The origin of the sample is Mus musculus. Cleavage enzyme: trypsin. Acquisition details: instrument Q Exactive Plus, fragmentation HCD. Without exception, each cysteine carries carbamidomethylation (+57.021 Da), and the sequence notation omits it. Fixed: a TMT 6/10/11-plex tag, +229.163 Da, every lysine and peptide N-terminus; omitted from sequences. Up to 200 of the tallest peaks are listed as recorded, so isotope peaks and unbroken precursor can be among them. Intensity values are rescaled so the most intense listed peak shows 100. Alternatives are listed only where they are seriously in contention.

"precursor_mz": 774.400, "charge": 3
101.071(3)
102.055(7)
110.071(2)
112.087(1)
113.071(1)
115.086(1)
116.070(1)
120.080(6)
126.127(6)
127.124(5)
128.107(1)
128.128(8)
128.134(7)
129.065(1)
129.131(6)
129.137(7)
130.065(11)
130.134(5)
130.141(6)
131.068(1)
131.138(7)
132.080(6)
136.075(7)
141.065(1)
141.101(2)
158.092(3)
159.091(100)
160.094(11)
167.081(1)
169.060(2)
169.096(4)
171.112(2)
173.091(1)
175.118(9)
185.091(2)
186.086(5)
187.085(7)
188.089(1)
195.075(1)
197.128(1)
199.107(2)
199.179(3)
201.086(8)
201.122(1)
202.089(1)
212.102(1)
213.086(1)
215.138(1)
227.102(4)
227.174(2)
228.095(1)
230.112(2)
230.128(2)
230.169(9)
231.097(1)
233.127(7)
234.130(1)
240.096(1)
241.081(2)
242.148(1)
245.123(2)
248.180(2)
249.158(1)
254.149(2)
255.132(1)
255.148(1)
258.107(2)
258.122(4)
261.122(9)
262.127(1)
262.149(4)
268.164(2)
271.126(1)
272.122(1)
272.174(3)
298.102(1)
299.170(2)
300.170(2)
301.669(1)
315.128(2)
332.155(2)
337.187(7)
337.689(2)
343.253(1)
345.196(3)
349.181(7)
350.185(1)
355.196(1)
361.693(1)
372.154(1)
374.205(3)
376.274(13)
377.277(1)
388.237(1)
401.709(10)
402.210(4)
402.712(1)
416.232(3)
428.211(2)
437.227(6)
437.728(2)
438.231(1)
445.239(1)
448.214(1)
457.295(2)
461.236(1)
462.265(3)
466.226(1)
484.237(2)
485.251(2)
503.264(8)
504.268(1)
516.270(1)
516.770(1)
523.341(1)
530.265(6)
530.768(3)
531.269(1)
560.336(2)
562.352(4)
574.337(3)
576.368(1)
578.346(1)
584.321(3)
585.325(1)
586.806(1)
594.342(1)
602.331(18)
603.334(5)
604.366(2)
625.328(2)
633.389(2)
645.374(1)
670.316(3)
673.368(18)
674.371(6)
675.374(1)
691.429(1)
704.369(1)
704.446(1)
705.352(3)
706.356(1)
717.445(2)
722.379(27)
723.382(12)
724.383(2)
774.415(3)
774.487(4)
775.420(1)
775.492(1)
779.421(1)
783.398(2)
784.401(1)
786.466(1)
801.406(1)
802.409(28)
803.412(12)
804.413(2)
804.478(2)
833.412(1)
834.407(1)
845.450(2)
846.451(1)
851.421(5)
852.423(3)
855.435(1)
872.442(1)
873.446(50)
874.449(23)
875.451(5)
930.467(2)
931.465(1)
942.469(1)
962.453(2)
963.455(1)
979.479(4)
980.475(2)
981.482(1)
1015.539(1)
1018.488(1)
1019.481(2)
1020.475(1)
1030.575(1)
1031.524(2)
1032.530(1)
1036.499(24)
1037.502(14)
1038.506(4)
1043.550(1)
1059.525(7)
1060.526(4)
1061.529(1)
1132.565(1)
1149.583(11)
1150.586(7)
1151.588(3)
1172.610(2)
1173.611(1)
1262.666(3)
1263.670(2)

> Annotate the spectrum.
175.118 -> y1 +R; 262.149 -> y2 +S; 349.181 -> y3 +S; 462.265 -> y4 +L; 625.328 -> y5 +Y; 722.379 -> y6 +P; 361.693 -> y6^2; 851.421 -> y7 +E; 979.479 -> y8 +Q; 1036.499 -> y9 +G; 1149.583 -> y10 +L; 1262.666 -> y11 +L; 345.196 -> b1 +D; 416.232 -> b2 +A; 503.264 -> b3 +S; 602.331 -> b4 +V; 673.368 -> b5 +A; 802.409 -> b6 +E; 873.446 -> b7 +A; 1059.525 -> b8 +W; 1172.610 -> b9 +L; 158.092 -> y1-17; 245.123 -> y2-17; 332.155 -> y3-17; 445.239 -> y4-17; 704.369 -> y6-18; 705.352 -> y6-17; 833.412 -> y7-18; 962.453 -> y8-17; 1018.488 -> y9-18; 1019.481 -> y9-17; 1132.565 -> y10-17; 485.251 -> b3-18; 584.321 -> b4-18; 855.435 -> b7-18; 388.237 -> a2; 574.337 -> a4; 645.374 -> a5; 774.415 -> a6; 845.450 -> a7; 1031.524 -> a8; 171.112 -> int(VA); 173.091 -> int(AE-28); 186.086 -> int(GQ); 199.107 -> int(EP-28); 199.179 -> int(LL-28); 201.086 -> int(AE); 201.122 -> int(LS); 227.102 -> int(EP); 227.174 -> int(LL); 230.112 -> int(QE-28); 230.128 -> int(AW-28); 233.127 -> int(PY-28); 240.096 -> int(QE-18); 258.107 -> int(QE); 258.122 -> int(AW); 261.122 -> int(PY); 272.122 -> int(AEA); 272.174 -> int(WL-28); 299.170 -> int(LGQ); 300.170 -> int(WL); 315.128 -> int(GQE); 374.205 -> int(PYL); 428.211 -> int(LGQE); 461.236 -> int(PYLS); 101.071 -> immonium Q; 102.055 -> immonium E; 112.087 -> immonium R-17; 136.075 -> immonium Y; 159.091 -> immonium W; 230.169 -> intact tag; 126.127 -> reporter; 127.124 -> reporter; 128.128 -> reporter; 128.134 -> reporter; 129.131 -> reporter; 129.137 -> reporter; 130.134 -> reporter; 130.141 -> reporter; 131.138 -> reporter; 160.094 -> immonium W iso1; 202.089 -> int(AE) iso1; 234.130 -> int(PY-28) iso1; 262.127 -> int(PY) iso1; 350.185 -> y3 iso1; 504.268 -> b3 iso1; 585.325 -> b4-18 iso1; 603.334 -> b4 iso1; 674.371 -> b5 iso1; 675.374 -> b5 iso2; 706.356 -> y6-17 iso1; 723.382 -> y6 iso1; 724.383 -> y6 iso2; 775.420 -> a6 iso1; 803.412 -> b6 iso1; 804.413 -> b6 iso2; 846.451 -> a7 iso1; 852.423 -> y7 iso1; 874.449 -> b7 iso1; 875.451 -> b7 iso2; 963.455 -> y8-17 iso1; 980.475 -> y8 iso1; 981.482 -> y8 iso2; 1020.475 -> y9-17 iso1; 1032.530 -> a8 iso1; 1037.502 -> y9 iso1; 1038.506 -> y9 iso2; 1060.526 -> b8 iso1; 1061.529 -> b8 iso2; 1150.586 -> y10 iso1; 1151.588 -> y10 iso2; 1173.611 -> b9 iso1; 1263.670 -> y11 iso1

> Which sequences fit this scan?
DASVAEAWLLGQEPYLSSR
Estimated probability: 99%
Alternatives: none in contention